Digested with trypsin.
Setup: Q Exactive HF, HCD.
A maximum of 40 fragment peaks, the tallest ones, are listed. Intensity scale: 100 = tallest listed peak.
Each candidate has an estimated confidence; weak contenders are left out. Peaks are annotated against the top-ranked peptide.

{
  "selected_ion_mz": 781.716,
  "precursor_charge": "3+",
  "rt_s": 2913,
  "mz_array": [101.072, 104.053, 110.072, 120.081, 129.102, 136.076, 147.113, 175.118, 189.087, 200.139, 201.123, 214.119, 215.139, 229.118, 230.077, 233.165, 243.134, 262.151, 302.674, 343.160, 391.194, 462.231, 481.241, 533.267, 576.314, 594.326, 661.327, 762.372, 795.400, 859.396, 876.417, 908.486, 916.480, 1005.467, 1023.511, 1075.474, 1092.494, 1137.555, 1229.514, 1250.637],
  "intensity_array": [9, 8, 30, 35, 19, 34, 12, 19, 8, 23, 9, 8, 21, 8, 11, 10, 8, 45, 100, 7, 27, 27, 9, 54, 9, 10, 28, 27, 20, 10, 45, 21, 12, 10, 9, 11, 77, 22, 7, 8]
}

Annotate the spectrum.
110.07 = imm(H), 175.12 = y1, 215.14 = a2, 243.13 = b2, 262.15 = y2, 343.16 = internal-NLD, 391.19 = y3, 462.23 = y4, 481.24 = b4, 576.31 = b5-H2O, 594.33 = b5, 795.40 = b7, 908.49 = b8, 1023.51 = b9, 1137.56 = b10

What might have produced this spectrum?
1) LEHTISNLDNVVENTTTAESR | 90%

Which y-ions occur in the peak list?
y1, y2, y3 and y4.

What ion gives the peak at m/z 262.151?
m/z: 262.151 | Ion: y2 | Description: the last 2 residues (SR), charge 1+

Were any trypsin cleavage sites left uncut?
Missed sites: 0.